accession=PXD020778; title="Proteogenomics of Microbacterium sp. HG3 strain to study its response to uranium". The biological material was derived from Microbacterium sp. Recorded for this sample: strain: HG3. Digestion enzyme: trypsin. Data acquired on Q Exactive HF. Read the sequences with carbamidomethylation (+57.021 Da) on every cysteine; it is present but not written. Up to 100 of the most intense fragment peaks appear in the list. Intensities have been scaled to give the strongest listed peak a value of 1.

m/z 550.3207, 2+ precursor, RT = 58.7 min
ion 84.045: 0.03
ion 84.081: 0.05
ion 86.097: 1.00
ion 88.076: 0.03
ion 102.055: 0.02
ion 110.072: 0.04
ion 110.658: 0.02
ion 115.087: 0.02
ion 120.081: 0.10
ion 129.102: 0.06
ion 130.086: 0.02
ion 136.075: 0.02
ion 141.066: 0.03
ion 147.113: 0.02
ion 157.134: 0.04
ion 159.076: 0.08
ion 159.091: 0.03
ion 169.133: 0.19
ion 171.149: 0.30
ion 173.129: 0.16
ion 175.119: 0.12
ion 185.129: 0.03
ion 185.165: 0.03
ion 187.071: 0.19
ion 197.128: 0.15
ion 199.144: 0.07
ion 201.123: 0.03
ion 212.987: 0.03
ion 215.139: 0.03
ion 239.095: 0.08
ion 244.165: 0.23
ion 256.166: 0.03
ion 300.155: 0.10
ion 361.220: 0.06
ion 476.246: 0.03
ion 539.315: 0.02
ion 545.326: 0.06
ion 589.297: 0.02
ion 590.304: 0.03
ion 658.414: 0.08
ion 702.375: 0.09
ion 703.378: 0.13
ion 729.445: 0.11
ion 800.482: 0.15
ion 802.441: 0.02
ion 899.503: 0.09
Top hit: GEIAALTSLPK (99%)
Precursor error: -1.5 ppm | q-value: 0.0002 | Neutral mass: 1098.627 Da | Order not fixed by the main ion series: G1-E2, T7-L9
Peaks accounted for: imm(E-H2O) = 84.045, imm(K-NH3) = 84.081, imm(L/I) = 86.097, imm(E) = 102.055, y1-H2O = 129.102, y1-NH3 = 130.086, y1 = 147.113, internal IA-CO = 157.134, a2 = 159.076, internal SL-CO = 173.129, internal IA = 185.129, b2 = 187.071, internal LT-H2O = 197.128, internal SL = 201.123, internal LT = 215.139, y2 = 244.165, internal IAA = 256.166, b3 = 300.155, y5 = 545.326, y6 = 658.414, y7 = 729.445, y8 = 800.482